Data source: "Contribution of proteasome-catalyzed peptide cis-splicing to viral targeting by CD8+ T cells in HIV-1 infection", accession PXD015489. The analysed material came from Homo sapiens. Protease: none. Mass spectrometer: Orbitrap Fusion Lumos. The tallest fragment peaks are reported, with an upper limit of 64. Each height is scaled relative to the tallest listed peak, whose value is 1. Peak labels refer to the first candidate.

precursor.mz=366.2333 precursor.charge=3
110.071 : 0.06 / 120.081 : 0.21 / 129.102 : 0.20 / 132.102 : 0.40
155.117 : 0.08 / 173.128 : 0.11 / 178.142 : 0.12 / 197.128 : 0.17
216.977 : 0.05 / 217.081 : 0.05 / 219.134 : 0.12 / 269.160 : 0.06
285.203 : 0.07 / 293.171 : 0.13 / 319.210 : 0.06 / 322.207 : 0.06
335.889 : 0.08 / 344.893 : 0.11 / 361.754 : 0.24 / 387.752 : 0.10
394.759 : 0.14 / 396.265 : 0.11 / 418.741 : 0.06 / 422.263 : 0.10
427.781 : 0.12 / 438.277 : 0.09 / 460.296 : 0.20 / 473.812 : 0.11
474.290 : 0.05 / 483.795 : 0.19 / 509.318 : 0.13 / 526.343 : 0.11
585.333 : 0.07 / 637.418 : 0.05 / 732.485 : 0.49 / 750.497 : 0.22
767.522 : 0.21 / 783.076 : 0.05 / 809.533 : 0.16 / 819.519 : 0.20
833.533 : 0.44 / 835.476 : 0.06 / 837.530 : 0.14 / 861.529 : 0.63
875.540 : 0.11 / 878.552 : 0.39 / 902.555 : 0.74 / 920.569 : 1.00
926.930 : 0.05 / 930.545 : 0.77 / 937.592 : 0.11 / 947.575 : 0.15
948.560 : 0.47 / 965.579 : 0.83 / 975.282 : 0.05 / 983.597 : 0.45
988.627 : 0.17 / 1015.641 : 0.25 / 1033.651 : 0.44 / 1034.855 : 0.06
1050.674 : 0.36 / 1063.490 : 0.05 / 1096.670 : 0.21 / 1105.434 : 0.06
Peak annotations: {"132.102": "y(1)", "197.128": "a(2)", "219.134": "y(2)", "319.210": "b(5)²⁺", "427.781": "y(7)-H2O²⁺", "474.290": "b(8)-H2O²⁺", "509.318": "b(4)", "526.343": "int RKLQ", "637.418": "b(5)", "732.485": "b(6)-H2O", "750.497": "b(6)", "861.529": "b(7)-NH3", "878.552": "b(7)", "937.592": "a(8)", "947.575": "b(8)-H2O", "948.560": "b(8)-NH3", "965.579": "b(8)"}
Matches: {"(pyro)-QLKRKLQSL": "confident, 99%"}
Mods: cyclisation to pyroglutamate on the N-terminus | Calculated mass: 1095.6764 Da | Precursor mass error: +1.5 ppm | Matched intensity: 34% | Cleavages seen: 5 of 8 | Protein match: Neurabin-2 (PPP1R9B, Q96SB3) | Residues: 687-695 | Protein's organism: Homo sapiens